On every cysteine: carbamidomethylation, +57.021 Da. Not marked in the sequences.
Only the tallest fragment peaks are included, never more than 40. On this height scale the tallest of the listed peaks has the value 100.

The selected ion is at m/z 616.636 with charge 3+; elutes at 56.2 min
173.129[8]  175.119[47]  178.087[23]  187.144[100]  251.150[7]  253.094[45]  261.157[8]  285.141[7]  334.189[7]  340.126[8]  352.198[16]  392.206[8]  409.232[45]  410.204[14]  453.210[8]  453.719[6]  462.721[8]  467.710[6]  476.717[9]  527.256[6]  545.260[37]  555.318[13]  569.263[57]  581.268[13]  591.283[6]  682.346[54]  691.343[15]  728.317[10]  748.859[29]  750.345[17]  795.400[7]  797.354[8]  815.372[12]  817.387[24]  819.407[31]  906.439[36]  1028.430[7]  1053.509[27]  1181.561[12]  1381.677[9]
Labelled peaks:
y1 +R: 175.12
y3 +PH: 409.23
y4 +C: 569.26
y5 +L: 682.35
y6 +H: 819.41
y6++: 410.20
y7 +S: 906.44
y7++: 453.72
y8 +F: 1053.51
y8++: 527.26
y9 +Q: 1181.56
y9++: 591.28
y11 +SL: 1381.68
y11++: 691.34
y12++ +D: 748.86
y13++ +H: 817.39
y13+++: 545.26
b3 +TIH: 352.20
b7: 795.40
y3-NH3: 392.21
b3-H2O: 334.19
a2: 187.14
internal IH: 251.15
internal HD: 253.09
internal HDS: 340.13
internal IHDS: 453.21
Interpretation: TIHDSLQFSHLCPHR
Estimated confidence: 99%
Formula: C80H122N26O23S; Matched intensity: 82%; Cleavages seen: 11 of 14; Organism: Bombyx mori; Measured neutral mass: 1846.886 Da; Residues whose order the peaks leave open: T1-I2, S5-L6, P13-H14

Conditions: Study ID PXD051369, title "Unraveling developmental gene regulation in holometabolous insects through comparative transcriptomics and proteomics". Sample organism: Bombyx mori. Sample conditions: material: whole animal; time: egg, freshly laid (white); stage: egg. Proteins were subjected to digestion with trypsin. Note that the data were acquired on Orbitrap Exploris 480 with HCD fragmentation.